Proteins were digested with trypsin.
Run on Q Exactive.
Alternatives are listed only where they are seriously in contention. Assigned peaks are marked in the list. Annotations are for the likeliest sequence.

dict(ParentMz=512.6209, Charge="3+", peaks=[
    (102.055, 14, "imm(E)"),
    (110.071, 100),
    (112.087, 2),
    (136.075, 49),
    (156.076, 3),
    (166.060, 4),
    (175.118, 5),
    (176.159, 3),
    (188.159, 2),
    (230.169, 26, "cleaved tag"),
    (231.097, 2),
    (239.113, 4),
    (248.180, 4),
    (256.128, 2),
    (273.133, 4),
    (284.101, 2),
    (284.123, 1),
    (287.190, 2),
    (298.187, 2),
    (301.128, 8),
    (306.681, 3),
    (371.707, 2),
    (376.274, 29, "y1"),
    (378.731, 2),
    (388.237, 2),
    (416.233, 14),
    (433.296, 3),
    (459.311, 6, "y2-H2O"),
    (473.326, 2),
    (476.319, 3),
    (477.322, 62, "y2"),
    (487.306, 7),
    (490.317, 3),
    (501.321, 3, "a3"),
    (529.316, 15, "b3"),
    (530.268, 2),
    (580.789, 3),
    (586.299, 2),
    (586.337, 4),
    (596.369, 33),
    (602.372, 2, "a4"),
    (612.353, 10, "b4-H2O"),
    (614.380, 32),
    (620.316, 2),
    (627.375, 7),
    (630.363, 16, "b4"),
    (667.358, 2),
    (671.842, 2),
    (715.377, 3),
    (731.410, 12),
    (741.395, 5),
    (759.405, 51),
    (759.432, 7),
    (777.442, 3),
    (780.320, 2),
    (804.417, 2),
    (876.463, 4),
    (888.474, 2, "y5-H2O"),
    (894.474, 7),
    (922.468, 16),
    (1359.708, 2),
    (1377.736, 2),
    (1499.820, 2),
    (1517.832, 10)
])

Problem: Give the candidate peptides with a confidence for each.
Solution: {"[TMT6plex]-ELGTNWETK[TMT6plex]": "90%"}

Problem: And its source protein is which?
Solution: Oxysterol-binding protein (NEMVEDRAFT_v1g213187, A7SJE8), residues 620 to 628.